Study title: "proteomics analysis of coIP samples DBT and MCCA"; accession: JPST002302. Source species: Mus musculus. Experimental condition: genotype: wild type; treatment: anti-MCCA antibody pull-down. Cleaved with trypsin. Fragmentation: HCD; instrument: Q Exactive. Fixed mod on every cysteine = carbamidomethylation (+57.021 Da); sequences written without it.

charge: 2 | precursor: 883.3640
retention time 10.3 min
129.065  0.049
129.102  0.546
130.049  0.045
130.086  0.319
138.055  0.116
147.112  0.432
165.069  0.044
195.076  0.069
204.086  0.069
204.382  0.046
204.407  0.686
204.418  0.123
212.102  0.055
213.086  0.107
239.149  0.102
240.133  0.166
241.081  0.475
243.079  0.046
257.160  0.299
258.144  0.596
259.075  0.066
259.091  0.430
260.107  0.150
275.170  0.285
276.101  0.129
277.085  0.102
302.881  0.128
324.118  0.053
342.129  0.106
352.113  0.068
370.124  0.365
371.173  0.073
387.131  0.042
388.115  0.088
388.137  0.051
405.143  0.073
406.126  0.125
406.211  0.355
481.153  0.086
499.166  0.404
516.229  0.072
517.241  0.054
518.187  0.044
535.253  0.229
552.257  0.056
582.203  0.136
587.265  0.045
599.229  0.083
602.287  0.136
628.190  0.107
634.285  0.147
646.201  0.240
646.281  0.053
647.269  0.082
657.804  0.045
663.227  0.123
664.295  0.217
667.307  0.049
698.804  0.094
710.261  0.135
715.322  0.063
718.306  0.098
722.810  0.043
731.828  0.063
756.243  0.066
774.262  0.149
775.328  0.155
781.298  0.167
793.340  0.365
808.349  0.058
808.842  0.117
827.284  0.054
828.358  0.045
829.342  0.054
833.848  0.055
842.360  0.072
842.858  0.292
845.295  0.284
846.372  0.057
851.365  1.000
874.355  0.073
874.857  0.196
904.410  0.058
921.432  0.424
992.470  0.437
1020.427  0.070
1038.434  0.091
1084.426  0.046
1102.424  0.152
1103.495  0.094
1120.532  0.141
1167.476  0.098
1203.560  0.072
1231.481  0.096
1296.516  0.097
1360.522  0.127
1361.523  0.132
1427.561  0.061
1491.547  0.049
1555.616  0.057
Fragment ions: 147.112: y1 +K; 275.170: y2 +Q; 406.211: y3 +M; 535.253: y4 +E; 664.295: y5 +E; 793.340: y6 +E; 921.432: y7 +K; 992.470: y8 +A; 1120.532: y9 +Q; 634.285: y10++ +M[+15.9949]; 698.804: y11++ +E; 241.081: b2 +[-17.0265]-QE; 370.124: b3 +E; 499.166: b4 +E; 646.201: b5 +M[+15.9949]; 774.262: b6 +Q; 845.295: b7 +A; 1102.424: b9 +KE; 1231.481: b10 +E; 1360.522: b11 +E; 1491.547: b12 +M; 129.102: y1-H2O; 130.086: y1-NH3; 257.160: y2-H2O; 258.144: y2-NH3; 517.241: y4-H2O; 646.281: y5-H2O; 647.269: y5-NH3; 775.328: y6-H2O; 904.410: y7-NH3; 1103.495: y9-NH3; 552.257: y9-NH3++; 1203.560: y10-CH4SO; 602.287: y10-CH4SO++; 352.113: b3-H2O; 481.153: b4-H2O; 582.203: b5-CH4SO; 628.190: b5-H2O; 710.261: b6-CH4SO; 756.243: b6-H2O; 781.298: b7-CH4SO; 827.284: b7-H2O; 1038.434: b9-CH4SO; 1084.426: b9-H2O; 1167.476: b10-CH4SO; 1296.516: b11-CH4SO; 1427.561: b12-CH4SO; 1555.616: b13-CH4SO; 213.086: a2; 342.129: a3; 851.365: p-CH4SO++; 874.355: p-H2O++; 874.857: p-NH3++; 259.075: int(EM[+15.9949]-H2O); 259.091: int(EE); 260.107: int(MQ); 276.101: int(M[+15.9949]Q); 277.085: int(EM[+15.9949]); 387.131: int(EM[+15.9949]Q-H2O); 388.115: int(EEM[+15.9949]-H2O); 388.137: int(EEE); 405.143: int(EM[+15.9949]Q); 406.126: int(EEM[+15.9949]); 516.229: int(KEEE); 518.187: int(EEMQ); 1361.523: b11 M+1
Peptide call: [-17.0265]-QEEEM[+15.9949]QAKEEEMQK
Match confidence: high, 99%
Alternatives: none
Modifications: cyclisation to pyroglutamate on the N-terminus and oxidation on M5
Chemical formula: C70H112N18O31S2
Calculated monoisotopic mass: 1764.7182 Da
Precursor mass error: -2.7 ppm
Matched intensity: 79%
Backbone bonds with an ion: 12 of 13
Source protein: Myosin-11 (Myh11, O08638)